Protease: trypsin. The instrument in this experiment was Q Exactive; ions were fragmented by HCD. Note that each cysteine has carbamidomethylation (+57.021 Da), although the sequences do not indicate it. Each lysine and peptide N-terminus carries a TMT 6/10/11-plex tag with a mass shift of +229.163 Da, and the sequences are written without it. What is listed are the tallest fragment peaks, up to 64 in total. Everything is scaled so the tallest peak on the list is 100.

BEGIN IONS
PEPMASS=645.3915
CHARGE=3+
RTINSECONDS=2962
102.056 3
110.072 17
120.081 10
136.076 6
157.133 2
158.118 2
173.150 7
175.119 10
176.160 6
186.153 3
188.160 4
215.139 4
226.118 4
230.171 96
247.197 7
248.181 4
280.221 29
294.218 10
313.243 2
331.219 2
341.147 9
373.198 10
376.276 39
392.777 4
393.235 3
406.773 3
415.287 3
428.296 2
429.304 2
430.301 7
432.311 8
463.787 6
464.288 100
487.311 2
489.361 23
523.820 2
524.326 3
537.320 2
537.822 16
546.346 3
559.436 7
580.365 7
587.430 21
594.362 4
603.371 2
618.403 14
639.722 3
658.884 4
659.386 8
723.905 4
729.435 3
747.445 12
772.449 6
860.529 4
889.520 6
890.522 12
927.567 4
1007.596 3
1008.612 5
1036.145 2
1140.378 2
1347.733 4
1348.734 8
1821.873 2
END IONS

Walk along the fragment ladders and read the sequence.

Neutral mass 1933.153 Da (precursor m/z 645.3915, 3+).

y series, read from the C-terminus, beginning at water plus a proton (19.018):
y1 376.276: +357.258 = K(+229.16)
y2 489.361: +113.085 = L/I
y3 618.403: +129.042 = E
y4 747.445: +129.042 = E
y5 860.529: +113.084 = L/I
y6 1007.596: +147.067 = F
y? 1347.733: +340.137 = a stretch of undetermined residues
Subtracting the last y ion from MH+: 586.43 = K(+229.16) with the terminal +229.16

Reading from the N-terminal end, the b series starts at a proton (1.007):
b1 587.430: +586.423 = K(+229.16) with the terminal +229.16
b? 927.567: +340.137 = a stretch of undetermined residues

Combined: K[340.137]FLEELK. These steps give only the mass of each gap. L stands for leucine or isoleucine, which have the same mass.

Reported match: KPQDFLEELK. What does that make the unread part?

340.137 Da is PQD, whose residues add up to 340.138.
Calculated mass 1933.149 Da; observed 1933.153 Da.

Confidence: 0.99
Marked peaks: 102.056: immonium E, 120.081: immonium F, 226.118: internal PQ, 230.171: intact tag, 294.218: b1²⁺, 341.147: internal PQD, 376.276: y1, 406.773: b3²⁺, 464.288: b4²⁺, 489.361: y2, 537.822: b5²⁺, 559.436: a1, 587.430: b1, 594.362: b6²⁺, 618.403: y3, 658.884: b7²⁺, 729.435: y4-H2O, 747.445: y4, 860.529: y5, 927.567: b4, 1007.596: y6, 1347.733: y9